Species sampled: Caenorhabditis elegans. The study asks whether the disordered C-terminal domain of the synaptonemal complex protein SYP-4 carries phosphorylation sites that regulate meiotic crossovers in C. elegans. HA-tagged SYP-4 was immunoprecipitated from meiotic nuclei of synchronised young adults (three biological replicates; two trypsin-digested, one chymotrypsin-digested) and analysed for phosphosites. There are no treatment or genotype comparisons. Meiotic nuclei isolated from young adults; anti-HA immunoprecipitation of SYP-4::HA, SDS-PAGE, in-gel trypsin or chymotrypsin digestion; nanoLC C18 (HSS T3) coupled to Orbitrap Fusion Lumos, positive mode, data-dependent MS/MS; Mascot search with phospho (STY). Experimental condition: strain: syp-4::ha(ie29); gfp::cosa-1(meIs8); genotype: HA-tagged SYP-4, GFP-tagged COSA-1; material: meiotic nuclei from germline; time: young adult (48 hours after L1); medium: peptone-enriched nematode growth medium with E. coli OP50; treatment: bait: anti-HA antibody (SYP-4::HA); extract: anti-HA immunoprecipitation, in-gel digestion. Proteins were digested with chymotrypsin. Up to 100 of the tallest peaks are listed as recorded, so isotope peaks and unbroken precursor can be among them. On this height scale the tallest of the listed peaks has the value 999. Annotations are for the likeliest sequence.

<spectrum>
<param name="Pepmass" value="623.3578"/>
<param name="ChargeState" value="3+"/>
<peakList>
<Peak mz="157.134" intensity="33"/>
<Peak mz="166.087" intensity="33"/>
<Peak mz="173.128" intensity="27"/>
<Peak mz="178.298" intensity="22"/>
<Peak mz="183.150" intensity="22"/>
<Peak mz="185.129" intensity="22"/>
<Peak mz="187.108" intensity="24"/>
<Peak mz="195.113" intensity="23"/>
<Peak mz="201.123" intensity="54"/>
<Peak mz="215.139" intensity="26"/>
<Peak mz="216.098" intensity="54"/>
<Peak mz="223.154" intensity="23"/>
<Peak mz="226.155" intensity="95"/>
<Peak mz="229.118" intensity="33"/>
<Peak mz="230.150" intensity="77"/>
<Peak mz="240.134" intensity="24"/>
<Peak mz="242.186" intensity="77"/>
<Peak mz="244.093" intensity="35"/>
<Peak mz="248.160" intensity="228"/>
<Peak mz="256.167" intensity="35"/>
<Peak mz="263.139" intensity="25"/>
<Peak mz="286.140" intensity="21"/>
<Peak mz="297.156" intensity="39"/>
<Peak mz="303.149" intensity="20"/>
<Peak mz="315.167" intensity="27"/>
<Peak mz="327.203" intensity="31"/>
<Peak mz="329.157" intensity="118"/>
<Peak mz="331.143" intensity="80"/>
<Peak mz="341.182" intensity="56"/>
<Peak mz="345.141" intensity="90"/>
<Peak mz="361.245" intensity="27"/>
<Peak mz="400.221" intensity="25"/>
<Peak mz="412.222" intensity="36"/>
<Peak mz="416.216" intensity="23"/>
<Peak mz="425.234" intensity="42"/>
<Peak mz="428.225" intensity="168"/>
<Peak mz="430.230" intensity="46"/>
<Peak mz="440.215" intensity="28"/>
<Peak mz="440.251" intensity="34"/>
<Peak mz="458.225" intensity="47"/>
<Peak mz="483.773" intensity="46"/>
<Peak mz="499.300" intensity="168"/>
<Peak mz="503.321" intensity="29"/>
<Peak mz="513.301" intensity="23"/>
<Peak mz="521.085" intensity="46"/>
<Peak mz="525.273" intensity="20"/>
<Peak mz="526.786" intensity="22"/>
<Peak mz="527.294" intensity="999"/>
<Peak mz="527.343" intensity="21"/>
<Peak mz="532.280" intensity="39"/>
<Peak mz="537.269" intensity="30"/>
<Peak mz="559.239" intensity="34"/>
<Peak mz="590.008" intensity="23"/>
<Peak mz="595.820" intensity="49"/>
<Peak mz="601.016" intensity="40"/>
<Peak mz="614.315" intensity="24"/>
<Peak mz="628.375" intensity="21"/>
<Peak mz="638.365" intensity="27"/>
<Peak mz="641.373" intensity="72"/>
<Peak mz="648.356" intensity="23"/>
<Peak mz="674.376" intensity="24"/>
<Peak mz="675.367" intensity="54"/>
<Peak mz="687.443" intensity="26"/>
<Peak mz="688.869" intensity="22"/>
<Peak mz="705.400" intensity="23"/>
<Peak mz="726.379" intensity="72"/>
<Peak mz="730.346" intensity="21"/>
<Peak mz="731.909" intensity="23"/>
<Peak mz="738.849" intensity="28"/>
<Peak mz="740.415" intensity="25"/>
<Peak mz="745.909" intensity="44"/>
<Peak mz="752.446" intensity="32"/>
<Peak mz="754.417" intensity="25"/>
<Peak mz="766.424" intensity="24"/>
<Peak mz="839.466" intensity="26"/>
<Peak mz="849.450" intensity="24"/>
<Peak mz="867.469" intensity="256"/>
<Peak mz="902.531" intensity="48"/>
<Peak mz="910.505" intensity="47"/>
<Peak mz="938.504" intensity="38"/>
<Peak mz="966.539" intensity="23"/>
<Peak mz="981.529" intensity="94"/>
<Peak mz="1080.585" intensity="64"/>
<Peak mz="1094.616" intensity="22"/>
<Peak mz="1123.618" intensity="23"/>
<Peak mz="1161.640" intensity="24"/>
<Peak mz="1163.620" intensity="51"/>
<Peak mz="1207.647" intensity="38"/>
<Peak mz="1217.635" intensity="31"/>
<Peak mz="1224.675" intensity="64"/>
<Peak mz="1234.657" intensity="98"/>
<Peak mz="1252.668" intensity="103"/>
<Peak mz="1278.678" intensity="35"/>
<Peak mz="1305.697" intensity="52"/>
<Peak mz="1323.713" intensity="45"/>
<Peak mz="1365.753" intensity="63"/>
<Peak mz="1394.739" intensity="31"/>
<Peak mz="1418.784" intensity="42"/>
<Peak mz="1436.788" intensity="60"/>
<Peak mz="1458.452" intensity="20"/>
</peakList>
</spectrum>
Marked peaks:
* 248.160 = y2 +KT
* 361.245 = y3 +I
* 503.321 = y5 +AA
* 687.443 = y7 +AI
* 902.531 = y9 +NT
* 329.157 = b3 +RGD
* 428.225 = b4 +V
* 527.294 = b5 +V
* 752.446 = b7 +PK
* 867.469 = b8 +D
* 966.539 = b9 +V
* 483.773 = b9++
* 1080.585 = b10 +N
* 1252.668 = b12 +TA
* 1365.753 = b13 +I
* 1436.788 = b14 +A
* 754.417 = b15++ +A
* 230.150 = y2-H2O
* 849.450 = b8-H2O
* 425.234 = b8-H2O++
* 532.280 = b10-NH3++
* 1163.620 = b11-H2O
* 1234.657 = b12-H2O
* 674.376 = b13-H2O++
* 1418.784 = b14-H2O
* 745.909 = b15-NH3++
* 499.300 = a5
* 1224.675 = a12
* 157.134 = internal-AI-CO
* 185.129 = internal-AI
* 216.098 = internal-NT
* 226.155 = internal-PK
* 242.186 = internal-IK
* 256.167 = internal-AIA
* 297.156 = internal-VNT-H2O
* 315.167 = internal-VNT
* 327.203 = internal-AIAA
* 341.182 = internal-PKD
* 400.221 = internal-NTAI
* 440.251 = internal-VPKD
Rank 1: RGDVVPKDVNTAIAAIKT
P(correct): 0.99
Mods: none; Elemental formula: C81H142N24O26; Calculated mass: 1867.0527 Da; Error: -0.6 ppm; Intensity explained: 63%; Bond coverage: 13 of 17; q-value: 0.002; Observed mass: 1867.052 Da; Residues the ladder does not order: R1-D3, P6-K7, K17-T18